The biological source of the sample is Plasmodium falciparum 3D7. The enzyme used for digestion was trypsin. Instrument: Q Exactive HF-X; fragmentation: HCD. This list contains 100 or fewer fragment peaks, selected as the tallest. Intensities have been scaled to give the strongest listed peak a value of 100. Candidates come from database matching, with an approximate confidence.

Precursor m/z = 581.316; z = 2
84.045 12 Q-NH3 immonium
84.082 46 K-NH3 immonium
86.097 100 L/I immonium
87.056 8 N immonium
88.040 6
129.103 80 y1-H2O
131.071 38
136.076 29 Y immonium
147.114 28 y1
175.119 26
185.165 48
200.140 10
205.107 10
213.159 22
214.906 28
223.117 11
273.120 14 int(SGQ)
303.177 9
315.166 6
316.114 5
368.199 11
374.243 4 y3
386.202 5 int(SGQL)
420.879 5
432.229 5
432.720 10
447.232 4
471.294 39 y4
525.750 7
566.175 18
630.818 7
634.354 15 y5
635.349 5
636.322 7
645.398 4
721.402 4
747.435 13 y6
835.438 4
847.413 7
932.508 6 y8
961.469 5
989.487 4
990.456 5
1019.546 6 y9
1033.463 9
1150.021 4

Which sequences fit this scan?
AASGQLYPLNK
Match confidence: almost certain
Alternatives: none found